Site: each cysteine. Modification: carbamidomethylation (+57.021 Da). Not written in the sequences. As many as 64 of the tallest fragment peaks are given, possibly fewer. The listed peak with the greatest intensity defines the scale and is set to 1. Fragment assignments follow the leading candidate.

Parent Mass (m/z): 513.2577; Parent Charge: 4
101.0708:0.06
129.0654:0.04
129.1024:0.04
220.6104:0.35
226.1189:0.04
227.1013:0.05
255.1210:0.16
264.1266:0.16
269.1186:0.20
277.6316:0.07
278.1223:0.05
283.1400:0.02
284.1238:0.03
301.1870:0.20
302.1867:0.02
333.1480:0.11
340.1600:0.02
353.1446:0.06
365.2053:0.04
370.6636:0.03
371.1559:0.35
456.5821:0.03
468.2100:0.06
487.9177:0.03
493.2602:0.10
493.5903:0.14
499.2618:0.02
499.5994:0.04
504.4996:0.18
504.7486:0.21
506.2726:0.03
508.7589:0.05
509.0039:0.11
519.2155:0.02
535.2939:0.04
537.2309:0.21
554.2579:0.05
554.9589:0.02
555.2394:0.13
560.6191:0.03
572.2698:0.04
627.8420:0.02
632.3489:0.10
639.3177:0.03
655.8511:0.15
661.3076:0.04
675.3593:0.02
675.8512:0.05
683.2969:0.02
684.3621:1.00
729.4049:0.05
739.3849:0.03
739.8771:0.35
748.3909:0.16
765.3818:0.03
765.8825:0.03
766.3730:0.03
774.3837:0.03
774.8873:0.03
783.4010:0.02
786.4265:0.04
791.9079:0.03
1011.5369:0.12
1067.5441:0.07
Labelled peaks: {"y3": 301.1870, "y5": 535.2939, "y6": 632.3489, "y7": 729.4049, "y7++": 365.2053, "y8": 786.4265, "y10": 1011.5369, "y10++": 506.2726, "y13++": 655.8511, "y14++": 684.3621, "y14+++": 456.5821, "y15++": 748.3909, "y15+++": 499.2618, "y16++": 791.9079, "y17+++": 560.6191, "b2": 227.1013, "b3": 284.1238, "b4": 371.1559, "b5": 468.2100, "b6": 555.2394, "b7": 683.2969, "b14++": 661.3076, "y1-H2O": 129.1024, "y14-NH3++": 675.8512, "y15-NH3++": 739.8771, "y16-NH3++": 783.4010, "b4-H2O": 353.1446, "b6-H2O": 537.2309, "parent-H2O++++": 508.7589, "parent-NH3++++": 509.0039, "internal PQ": 226.1189, "internal PQG": 283.1400, "imm. Q": 101.0708, "y15+++ iso1": 499.5994}
Best match: PEGSPSQGGNKPQGPPPHPGK
Confidence: very strong
Chemical formula: C88H136N28O29
Calculated monoisotopic mass: 2049.0028 Da
Precursor error: -0.5 ppm
Share of listed intensity explained: 62%
Cleavages seen: 13 of 20

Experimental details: In terms of species, the sample is from Homo sapiens. Precursor fragmentation: HCD.